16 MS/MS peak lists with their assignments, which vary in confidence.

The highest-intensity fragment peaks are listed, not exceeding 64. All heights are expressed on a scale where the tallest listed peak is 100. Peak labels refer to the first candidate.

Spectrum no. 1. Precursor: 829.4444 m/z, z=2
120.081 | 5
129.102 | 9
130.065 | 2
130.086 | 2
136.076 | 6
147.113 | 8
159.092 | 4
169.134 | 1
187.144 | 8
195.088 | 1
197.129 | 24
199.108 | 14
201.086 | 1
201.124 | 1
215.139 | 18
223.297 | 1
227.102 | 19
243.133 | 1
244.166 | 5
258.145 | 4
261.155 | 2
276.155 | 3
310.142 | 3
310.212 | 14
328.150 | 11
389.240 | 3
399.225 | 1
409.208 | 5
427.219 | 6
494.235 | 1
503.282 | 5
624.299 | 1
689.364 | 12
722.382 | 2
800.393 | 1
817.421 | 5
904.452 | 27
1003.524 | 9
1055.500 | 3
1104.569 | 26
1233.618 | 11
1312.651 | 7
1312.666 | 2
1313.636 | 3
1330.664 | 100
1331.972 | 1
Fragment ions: y1-H2O 129.10 | y1-NH3 130.09 | y1 147.11 | imm. W 159.09 | a2 187.14 | b2-H2O 197.13 | internal PE-CO 199.11 | internal TV 201.12 | b2 215.14 | internal PE 227.10 | internal LE 243.13 | y2-H2O 258.15 | y2 276.16 | internal PET-H2O 310.14 | b3-H2O 310.21 | internal PET 328.15 | y3 389.24 | internal PETV 427.22 | y4 503.28 | y5 689.36 | y12²⁺ 722.38 | y6-NH3 800.39 | y6 817.42 | y7 904.45 | y8 1003.52 | y9 1104.57 | y10 1233.62 | y11-H2O 1312.65 | y11-NH3 1313.64 | y11 1330.66
Peptide: LTIPETVSQWNLEK
Chance of being right: 99%

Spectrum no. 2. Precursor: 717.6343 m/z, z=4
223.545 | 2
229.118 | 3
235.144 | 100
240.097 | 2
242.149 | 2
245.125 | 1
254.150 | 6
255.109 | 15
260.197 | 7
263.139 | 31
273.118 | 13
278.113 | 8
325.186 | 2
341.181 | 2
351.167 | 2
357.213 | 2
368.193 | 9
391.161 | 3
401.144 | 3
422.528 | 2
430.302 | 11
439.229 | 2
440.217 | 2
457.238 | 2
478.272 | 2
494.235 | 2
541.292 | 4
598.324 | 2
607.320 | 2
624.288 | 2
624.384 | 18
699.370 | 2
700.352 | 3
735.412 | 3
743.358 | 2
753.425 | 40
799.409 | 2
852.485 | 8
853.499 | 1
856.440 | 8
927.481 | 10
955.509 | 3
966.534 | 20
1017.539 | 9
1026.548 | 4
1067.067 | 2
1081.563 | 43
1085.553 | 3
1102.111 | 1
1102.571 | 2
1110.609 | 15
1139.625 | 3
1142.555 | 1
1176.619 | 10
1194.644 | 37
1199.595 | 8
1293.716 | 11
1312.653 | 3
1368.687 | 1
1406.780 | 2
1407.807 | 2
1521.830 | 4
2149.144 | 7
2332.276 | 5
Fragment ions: internal LD 229.12 | a2 235.14 | internal LAG 242.15 | b2-H2O 245.13 | internal NGT-H2O 255.11 | y2 260.20 | b2 263.14 | internal NGT 273.12 | internal YN 278.11 | internal DKL 357.21 | y4 430.30 | y10²⁺ 541.29 | y6 624.38 | y7-H2O 735.41 | y7 753.43 | y8 852.49 | y9 966.53 | y10 1081.56 | y21²⁺ 1110.61 | b22-NH3²⁺ 1142.56 | y11 1194.64 | y12 1293.72 | y13 1406.78 | y14 1521.83 | y20 2149.14
Peptide: VYNGTLAGVDDKLDIVLDNVEGHGILK
Chance of being right: 99%

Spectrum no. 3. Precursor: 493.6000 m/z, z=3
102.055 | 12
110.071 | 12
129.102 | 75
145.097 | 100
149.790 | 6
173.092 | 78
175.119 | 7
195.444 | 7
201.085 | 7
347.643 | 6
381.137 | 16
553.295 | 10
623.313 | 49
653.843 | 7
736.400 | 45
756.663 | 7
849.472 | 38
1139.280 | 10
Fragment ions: imm. E 102.06 | a2 145.10 | b2 173.09 | y1 175.12 | internal AE 201.09 | y5 623.31 | y11²⁺ 653.84 | y6 736.40 | y7 849.47
Peptide: TAEAEKLLEGVYR
Chance of being right: 90%

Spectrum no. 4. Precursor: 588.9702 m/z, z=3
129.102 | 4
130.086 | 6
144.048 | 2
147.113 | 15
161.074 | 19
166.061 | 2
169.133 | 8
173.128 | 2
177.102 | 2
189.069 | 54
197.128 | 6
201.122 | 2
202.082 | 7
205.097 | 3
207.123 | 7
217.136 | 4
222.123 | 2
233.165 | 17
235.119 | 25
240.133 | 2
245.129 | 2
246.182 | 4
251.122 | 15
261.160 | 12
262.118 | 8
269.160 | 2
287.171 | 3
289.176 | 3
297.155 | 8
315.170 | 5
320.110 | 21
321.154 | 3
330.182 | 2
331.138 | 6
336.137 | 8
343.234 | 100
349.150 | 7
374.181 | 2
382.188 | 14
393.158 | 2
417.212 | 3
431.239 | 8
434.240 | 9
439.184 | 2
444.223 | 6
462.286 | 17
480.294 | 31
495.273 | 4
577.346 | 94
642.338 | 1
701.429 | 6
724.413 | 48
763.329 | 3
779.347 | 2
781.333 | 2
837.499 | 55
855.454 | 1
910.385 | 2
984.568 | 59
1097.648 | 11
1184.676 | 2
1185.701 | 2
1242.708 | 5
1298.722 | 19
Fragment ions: y1-H2O 129.10 | y1-NH3 130.09 | y1 147.11 | a2 161.07 | internal PV-CO 169.13 | internal SL-CO 173.13 | internal FG-CO 177.10 | b2 189.07 | internal PV 197.13 | internal SL 201.12 | internal GGS 202.08 | internal FG 205.10 | internal PH-CO 207.12 | internal LF-CO 233.17 | internal PH 235.12 | internal FP 245.13 | y2 246.18 | internal LF 261.16 | internal FGG 262.12 | y5²⁺ 289.18 | b3 320.11 | internal GMF 336.14 | y3 343.23 | internal FGGS 349.15 | internal FPH 382.19 | internal GMFG 393.16 | internal PHPV 431.24 | y4-H2O 462.29 | y4 480.29 | internal LFPH 495.27 | y5 577.35 | y6 724.41 | b8-H2O 763.33 | b8 781.33 | y7 837.50 | y8 984.57 | y9 1097.65 | y10 1184.68 | y12 1298.72
Peptide: MGMFGGSLFLFPHPVK
Chance of being right: 99%

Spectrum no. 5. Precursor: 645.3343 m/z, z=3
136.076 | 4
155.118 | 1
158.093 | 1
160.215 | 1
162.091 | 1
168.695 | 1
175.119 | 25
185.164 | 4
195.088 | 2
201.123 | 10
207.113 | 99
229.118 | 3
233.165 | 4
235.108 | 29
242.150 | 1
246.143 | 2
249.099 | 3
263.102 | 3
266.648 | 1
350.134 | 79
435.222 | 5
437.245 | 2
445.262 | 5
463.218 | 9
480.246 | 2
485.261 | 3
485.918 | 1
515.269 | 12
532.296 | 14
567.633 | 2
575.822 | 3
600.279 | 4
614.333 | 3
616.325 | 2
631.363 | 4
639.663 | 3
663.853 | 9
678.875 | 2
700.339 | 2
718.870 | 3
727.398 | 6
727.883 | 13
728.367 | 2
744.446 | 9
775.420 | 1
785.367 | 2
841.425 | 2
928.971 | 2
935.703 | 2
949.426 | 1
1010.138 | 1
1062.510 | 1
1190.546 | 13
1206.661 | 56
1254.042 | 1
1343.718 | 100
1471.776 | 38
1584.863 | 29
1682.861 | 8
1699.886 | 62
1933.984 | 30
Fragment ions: imm. Y 136.08 | y1-NH3 158.09 | y1 175.12 | internal HG 195.09 | internal DL-CO 201.12 | a2 207.11 | internal DL 229.12 | b2 235.11 | internal LQ 242.15 | internal FD 263.10 | y5²⁺ 266.65 | b3 350.13 | a4 435.22 | y8²⁺ 437.25 | y4 445.26 | b4 463.22 | y5-NH3 515.27 | y5 532.30 | y6-NH3 614.33 | y16³⁺ 616.33 | y6 631.36 | precursor-NH3³⁺ 639.66 | y12-NH3²⁺ 663.85 | y13-NH3²⁺ 727.88 | y7 744.45 | b10 1190.55 | y11 1206.66 | y12 1343.72 | y13 1471.78 | y14 1584.86 | y15-NH3 1682.86 | y15 1699.89 | precursor 1933.98
Peptide: SFDLQHGYLELVSGGRR
Chance of being right: 99%

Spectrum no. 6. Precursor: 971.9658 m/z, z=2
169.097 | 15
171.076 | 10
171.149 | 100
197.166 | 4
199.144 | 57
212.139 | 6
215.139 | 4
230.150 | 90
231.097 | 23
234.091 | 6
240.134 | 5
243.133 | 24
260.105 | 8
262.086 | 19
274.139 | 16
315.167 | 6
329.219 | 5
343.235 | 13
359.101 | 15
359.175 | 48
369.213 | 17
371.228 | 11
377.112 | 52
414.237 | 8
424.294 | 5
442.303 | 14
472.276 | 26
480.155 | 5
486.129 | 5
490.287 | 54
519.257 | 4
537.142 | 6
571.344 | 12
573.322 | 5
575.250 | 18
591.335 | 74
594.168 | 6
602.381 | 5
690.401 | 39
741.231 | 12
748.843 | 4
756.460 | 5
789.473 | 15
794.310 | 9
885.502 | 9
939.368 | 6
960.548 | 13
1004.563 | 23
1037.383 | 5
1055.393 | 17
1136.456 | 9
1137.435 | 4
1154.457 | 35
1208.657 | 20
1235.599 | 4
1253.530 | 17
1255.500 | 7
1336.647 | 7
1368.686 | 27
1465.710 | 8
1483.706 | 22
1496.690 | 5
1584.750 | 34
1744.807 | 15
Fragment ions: a2 171.15 | b2 199.14 | internal TK-H2O 212.14 | internal LE-CO 215.14 | internal TK 230.15 | y2-H2O 231.10 | internal C[+57.0215]T-CO 234.09 | internal LE 243.13 | internal VC[+57.0215] 260.11 | internal C[+57.0215]T 262.09 | internal SQV 315.17 | internal VTK 329.22 | internal TKL 343.24 | internal C[+57.0215]TD-H2O 359.10 | b3 359.18 | internal KLE 371.23 | internal C[+57.0215]TD 377.11 | internal SQVV 414.24 | internal VTKL 442.30 | y4-H2O 472.28 | internal DC[+57.0215]GF 480.16 | y4 490.29 | internal C[+57.0215]TDC[+57.0215] 537.14 | y5-H2O 573.32 | b5 575.25 | y5 591.34 | y6 690.40 | y7 789.47 | b8 939.37 | y9 1004.56 | b10-H2O 1136.46 | b10-NH3 1137.44 | b10 1154.46 | y11 1208.66 | b11 1253.53 | y12 1368.69 | y13-H2O 1465.71 | y13 1483.71 | y14 1584.75 | y15 1744.81
Peptide: VVC[+57.0215]TDC[+57.0215]GFSQVVTKLET
Chance of being right: 99%

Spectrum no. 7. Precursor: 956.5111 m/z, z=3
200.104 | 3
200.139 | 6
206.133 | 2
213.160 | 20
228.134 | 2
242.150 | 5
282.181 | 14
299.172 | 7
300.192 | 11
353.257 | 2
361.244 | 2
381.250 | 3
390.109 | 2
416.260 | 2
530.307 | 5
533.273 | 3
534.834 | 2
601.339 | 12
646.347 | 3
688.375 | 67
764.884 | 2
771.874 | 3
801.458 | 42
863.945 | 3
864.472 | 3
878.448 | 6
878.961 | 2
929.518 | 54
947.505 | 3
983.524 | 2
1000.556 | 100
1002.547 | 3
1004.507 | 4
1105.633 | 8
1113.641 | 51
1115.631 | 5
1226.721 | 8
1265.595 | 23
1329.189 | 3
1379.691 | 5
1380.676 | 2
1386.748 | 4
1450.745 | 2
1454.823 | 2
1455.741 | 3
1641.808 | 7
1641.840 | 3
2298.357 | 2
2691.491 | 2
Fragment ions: internal AQ 200.10 | internal AK 200.14 | b2 213.16 | internal NL 228.13 | internal LQ 242.15 | b3-H2O 282.18 | b3 300.19 | b4-H2O 381.25 | internal C[+57.0215]DN 390.11 | y3 416.26 | y4 530.31 | y5 601.34 | y6 688.38 | y7 801.46 | y8 929.52 | y9-NH3 983.52 | y9 1000.56 | b10 1105.63 | y10 1113.64 | y11 1226.72 | b14 1641.81
Peptide: VISVAKEHLQFC[+57.0215]DNLLAQLSANQIR
Chance of being right: 99%

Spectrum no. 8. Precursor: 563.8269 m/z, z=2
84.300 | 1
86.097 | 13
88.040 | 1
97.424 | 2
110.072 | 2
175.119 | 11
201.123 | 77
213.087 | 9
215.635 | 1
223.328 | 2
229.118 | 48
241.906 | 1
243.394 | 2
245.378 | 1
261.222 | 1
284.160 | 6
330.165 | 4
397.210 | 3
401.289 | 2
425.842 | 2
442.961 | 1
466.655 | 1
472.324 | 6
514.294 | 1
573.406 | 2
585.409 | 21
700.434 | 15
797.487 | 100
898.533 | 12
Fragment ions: imm. L/I 86.10 | a1 88.04 | y1 175.12 | a2 201.12 | internal PD 213.09 | b2 229.12 | b3 330.17 | internal PDLA 397.21 | y3 401.29 | y4 472.32 | y5 585.41 | y6 700.43 | y7 797.49 | y8 898.53
Peptide: DLTPDLAIIR
Chance of being right: 99%

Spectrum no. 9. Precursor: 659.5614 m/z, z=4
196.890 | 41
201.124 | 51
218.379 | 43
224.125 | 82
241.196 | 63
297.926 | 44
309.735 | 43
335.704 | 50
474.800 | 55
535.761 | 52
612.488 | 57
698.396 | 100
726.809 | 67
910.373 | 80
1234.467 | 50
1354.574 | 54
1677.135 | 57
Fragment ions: b9²⁺ 535.76 | b6 698.40 | y12²⁺ 726.81 | y7 910.37
Peptide: RKANEVEQDIVGAEWSEHC[+57.0215]SYK
Chance of being right: 60%

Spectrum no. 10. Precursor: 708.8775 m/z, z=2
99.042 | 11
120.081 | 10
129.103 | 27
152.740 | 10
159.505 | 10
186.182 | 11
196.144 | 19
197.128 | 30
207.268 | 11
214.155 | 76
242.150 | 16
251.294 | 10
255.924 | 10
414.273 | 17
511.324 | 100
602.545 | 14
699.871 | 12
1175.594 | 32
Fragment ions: y1-H2O 129.10 | a2 214.16 | b2 242.15 | y4 414.27 | y5 511.32 | precursor-H2O²⁺ 699.87 | y12 1175.59
Peptide: QIATGYNGTPPGIK
Chance of being right: 60%

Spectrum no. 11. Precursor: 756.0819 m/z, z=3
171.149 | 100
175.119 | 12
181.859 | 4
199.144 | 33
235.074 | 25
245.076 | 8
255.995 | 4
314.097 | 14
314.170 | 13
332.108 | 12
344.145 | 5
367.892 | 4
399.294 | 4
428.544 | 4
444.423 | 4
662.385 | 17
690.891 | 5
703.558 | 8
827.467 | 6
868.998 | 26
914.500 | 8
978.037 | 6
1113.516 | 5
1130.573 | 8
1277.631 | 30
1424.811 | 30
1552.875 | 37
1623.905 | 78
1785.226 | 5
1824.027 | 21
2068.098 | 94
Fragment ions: a2 171.15 | y1 175.12 | b2 199.14 | internal DE 245.08 | internal DES-H2O 314.10 | b3 314.17 | internal DES 332.11 | internal VDE 344.15 | y11²⁺ 662.39 | y15²⁺ 869.00 | y12 1424.81 | y13 1552.88 | y14 1623.91 | y16 1824.03 | y18 2068.10
Peptide: VVDESLAQTPSVQHVVVFRR
Chance of being right: 90%

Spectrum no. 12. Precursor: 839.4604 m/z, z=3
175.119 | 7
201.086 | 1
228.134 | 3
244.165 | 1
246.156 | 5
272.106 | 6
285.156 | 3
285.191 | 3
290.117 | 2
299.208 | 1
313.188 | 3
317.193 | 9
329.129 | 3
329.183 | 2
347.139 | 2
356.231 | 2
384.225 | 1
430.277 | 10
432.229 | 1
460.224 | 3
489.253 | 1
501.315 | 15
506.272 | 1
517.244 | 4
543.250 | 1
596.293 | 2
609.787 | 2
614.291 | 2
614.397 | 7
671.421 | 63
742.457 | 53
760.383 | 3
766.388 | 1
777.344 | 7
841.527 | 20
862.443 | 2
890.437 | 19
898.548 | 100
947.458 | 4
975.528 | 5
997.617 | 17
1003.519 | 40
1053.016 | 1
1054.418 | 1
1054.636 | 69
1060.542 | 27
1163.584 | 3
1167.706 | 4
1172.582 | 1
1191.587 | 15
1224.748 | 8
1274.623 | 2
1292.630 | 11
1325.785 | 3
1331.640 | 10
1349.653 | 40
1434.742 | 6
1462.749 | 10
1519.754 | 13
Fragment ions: y1 175.12 | b2 201.09 | internal GIG 228.13 | y2 246.16 | internal GMT-H2O 272.11 | internal GVAG 285.16 | internal GMT 290.12 | internal GVGV 313.19 | y3 317.19 | internal TGIG 329.18 | internal GMTG 347.14 | y4 430.28 | y5 501.32 | b5 543.25 | b11²⁺ 596.29 | b6 614.29 | y6 614.40 | y7 671.42 | y8 742.46 | b15²⁺ 760.38 | y9 841.53 | a8 862.44 | b8 890.44 | y10 898.55 | a9 975.53 | y11 997.62 | b9 1003.52 | y12 1054.64 | b10 1060.54 | a11 1163.58 | b11 1191.59 | y14 1224.75 | b12-H2O 1274.62 | b12 1292.63 | y15 1325.79 | b13-H2O 1331.64 | b13 1349.65 | a14 1434.74 | b14 1462.75 | b15 1519.75
Peptide: AEADRAYLIGMTGIGVGVAGIAIAAR
Chance of being right: 99%

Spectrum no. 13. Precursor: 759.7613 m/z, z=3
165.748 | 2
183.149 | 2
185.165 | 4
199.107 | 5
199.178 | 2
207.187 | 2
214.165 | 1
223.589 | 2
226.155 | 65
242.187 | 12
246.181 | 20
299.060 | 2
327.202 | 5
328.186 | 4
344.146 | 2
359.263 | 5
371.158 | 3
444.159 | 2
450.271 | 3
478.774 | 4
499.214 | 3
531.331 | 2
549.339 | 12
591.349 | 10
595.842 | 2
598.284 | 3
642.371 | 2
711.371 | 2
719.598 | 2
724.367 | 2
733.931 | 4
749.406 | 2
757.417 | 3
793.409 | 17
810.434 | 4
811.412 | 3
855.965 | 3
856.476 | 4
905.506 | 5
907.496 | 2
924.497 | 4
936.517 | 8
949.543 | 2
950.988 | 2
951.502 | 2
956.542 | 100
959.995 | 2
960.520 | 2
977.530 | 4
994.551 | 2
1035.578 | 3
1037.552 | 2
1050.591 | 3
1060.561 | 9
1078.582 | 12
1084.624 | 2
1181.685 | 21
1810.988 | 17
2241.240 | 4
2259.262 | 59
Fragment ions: a2 199.11 | internal PK 226.16 | internal LK 242.19 | y2 246.18 | internal TPK 327.20 | internal VED 344.15 | y3 359.26 | b4-H2O 450.27 | y9²⁺ 478.77 | internal PSGEQ 499.21 | b5-H2O 549.34 | y11²⁺ 591.35 | internal PSGEQV 598.28 | y14²⁺ 733.93 | b7-H2O 793.41 | b7 811.41 | y16²⁺ 855.97 | y17²⁺ 905.51 | b8 924.50 | b18-H2O²⁺ 950.99 | b18-NH3²⁺ 951.50 | y9 956.54 | b18²⁺ 960.00 | b9-H2O 977.53 | b10-H2O 1078.58 | y10 1084.62 | y11 1181.69
Peptide: EPLKVEDIATPKPSGEQVLVK
Chance of being right: 90%

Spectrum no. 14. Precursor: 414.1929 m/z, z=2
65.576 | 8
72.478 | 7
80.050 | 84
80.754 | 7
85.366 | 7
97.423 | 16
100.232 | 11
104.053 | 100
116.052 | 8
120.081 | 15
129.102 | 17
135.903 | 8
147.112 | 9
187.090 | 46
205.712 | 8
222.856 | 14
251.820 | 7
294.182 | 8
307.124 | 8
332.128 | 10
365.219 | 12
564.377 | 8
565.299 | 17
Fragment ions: imm. M 104.05 | imm. F 120.08 | y1-H2O 129.10 | y1 147.11 | y2 294.18 | internal MAE 332.13 | y3 365.22 | y5 565.30
Peptide: MMAEAFK
Chance of being right: 98%

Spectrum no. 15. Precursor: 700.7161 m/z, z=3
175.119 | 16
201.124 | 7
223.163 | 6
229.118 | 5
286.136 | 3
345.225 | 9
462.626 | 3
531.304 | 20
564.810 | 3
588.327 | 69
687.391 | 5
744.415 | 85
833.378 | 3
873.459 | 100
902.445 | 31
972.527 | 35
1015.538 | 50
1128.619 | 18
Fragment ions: y1 175.12 | b2 201.12 | internal LD 229.12 | y3 345.23 | y4 531.30 | b10²⁺ 564.81 | y5 588.33 | y6 687.39 | y7 744.42 | y8 873.46 | b8 902.45 | y9 972.53 | b9 1015.54 | b10 1128.62
Peptide: LSKSELDELLVEGVGWAVR
Chance of being right: 99%

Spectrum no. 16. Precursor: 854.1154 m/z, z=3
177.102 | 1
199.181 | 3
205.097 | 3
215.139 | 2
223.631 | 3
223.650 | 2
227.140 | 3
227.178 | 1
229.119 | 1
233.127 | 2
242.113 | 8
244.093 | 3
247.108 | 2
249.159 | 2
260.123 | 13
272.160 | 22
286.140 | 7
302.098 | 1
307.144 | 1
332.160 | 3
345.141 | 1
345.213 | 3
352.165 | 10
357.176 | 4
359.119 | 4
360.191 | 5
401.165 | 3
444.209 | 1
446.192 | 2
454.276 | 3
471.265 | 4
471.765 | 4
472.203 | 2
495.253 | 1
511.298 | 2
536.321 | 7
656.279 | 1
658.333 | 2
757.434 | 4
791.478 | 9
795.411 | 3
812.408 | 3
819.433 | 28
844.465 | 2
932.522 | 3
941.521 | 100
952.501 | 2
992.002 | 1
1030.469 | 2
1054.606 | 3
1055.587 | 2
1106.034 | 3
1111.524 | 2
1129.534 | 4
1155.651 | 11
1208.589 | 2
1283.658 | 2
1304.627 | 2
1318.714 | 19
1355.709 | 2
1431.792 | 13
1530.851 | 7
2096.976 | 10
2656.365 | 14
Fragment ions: internal TI 215.14 | internal LD 229.12 | internal NE 244.09 | b3 286.14 | internal DDA 302.10 | internal PSF 332.16 | internal TNE 345.14 | internal NEI 357.18 | b4 401.17 | a5 444.21 | y4 454.28 | y9²⁺ 471.27 | y9²⁺+i 471.77 | b5 472.20 | y5 511.30 | y7 757.43 | y8 844.47 | y9 941.52 | b10 1030.47 | y10 1054.61 | b11-H2O 1111.52 | b11 1129.53 | y11 1155.65 | y12 1318.71 | y13 1431.79 | y14 1530.85
Peptide: GLDDATTNEIVIYTIPSFVGHGIK
Chance of being right: 99%

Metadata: The material is from Nitrososphaera viennensis EN76. Cleavage enzyme: trypsin. Instrument = Q Exactive Plus. The software merged each recognised isotope cluster into one peak at charge 1.